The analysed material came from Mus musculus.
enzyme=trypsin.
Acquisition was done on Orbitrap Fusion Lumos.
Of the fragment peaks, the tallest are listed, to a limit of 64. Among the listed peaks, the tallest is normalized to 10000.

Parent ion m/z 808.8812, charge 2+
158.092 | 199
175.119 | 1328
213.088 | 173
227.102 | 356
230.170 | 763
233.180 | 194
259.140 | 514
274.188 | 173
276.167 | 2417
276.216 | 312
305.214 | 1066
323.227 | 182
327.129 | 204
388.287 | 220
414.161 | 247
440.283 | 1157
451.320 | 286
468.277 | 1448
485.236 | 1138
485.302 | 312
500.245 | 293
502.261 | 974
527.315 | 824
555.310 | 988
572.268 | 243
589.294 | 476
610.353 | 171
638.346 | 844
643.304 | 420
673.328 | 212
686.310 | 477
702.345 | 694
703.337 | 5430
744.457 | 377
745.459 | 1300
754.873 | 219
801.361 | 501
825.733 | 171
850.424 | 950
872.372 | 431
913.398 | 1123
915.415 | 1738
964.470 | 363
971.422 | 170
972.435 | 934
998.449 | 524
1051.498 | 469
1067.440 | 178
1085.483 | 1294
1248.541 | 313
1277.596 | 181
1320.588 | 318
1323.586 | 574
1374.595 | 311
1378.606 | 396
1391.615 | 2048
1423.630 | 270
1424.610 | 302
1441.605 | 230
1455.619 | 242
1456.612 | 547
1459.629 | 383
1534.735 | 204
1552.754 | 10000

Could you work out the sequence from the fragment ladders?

The precursor ion at m/z 808.8812 carries charge 2+, so its neutral mass is 1615.748 Da.

The y ions, taken from the C-terminus, build up from water plus a proton (19.018):
y1 175.119: +156.101 = R
y2 276.167: +101.048 = T
y4 502.261: +226.094 = a gap, perhaps E + P
y5 589.294: +87.033 = S
y6 703.337: +114.043 = N
y8 915.415: +212.078 = a gap, perhaps D + P
Spacing between the final y ion and MH+: 701.34 = a stretch that the mass alone does not identify

b ladder (N-terminus first), start = proton (1.007):
b1 468.277: +467.270 = Y with the terminal +304.21
b2 555.310: +87.033 = S
b3 702.345: +147.035 = M(+15.99)

From these steps alone: [TMTpro]-YSM[Oxidation]<212.078>NS<226.094>TR.

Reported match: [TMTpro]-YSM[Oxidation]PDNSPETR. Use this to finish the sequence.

Gap 212.078 -> PD (212.080)
Gap 226.094 -> PE (226.095)
The peptide's calculated mass is 1615.747 Da.

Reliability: 0.99
Peak assignments: 703.337 (y6); 276.167 (y2); 915.415 (y8); 468.277 (b1); 175.119 (y1); 1085.483 (y10-64); 440.283 (a1); 485.236 (y4-17); 305.214 (whole tag); 555.310 (b2); 502.261 (y4); 850.424 (b5-64); 638.346 (b3-64); 527.315 (a2); 702.345 (b3); 1323.586 (b9-18); 998.449 (y9-64); 259.140 (y2-17); 686.310 (y6-17); 589.294 (y5); 1051.498 (b7-64); 964.470 (b6-64); 227.102 (int PE); 414.161 (int PDNS); 572.268 (y5-17); 327.129 (int PDN); 158.092 (y1-17); 1277.596 (b9-64); 213.088 (int PD)